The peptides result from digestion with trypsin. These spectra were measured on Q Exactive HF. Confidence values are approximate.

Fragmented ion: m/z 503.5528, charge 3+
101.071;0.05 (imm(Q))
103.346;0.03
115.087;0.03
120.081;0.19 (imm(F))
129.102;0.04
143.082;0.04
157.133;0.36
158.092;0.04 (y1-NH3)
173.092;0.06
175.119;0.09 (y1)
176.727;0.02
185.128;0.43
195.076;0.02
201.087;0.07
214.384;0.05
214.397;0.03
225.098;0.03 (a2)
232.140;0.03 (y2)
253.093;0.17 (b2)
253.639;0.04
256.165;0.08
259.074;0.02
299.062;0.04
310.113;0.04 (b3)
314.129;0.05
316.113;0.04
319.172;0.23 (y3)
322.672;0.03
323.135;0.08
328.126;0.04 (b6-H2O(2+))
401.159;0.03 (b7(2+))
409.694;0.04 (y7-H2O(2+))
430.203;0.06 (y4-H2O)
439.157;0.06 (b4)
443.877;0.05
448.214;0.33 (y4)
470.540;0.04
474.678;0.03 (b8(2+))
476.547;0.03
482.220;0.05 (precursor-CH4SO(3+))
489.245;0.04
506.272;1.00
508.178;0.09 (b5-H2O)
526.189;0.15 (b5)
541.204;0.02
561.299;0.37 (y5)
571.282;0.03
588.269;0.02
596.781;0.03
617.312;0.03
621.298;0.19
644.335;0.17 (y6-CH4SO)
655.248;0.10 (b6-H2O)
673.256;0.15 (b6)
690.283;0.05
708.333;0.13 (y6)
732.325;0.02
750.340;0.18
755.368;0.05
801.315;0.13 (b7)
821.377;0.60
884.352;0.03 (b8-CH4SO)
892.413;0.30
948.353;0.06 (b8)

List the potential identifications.
  DHGESFQM(ox)LESGR (secure, 99%)

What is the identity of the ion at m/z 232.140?
What appears at m/z 232.140 is y2, namely the last 2 residues (GR), charge 1+.

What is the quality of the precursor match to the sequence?
Calculated m/z: 503.5527; error: +0.3 ppm.

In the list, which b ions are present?
b2, b3, b4, b5, b6, b7 and b8.

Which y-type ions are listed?
y1, y2, y3, y4, y5 and y6.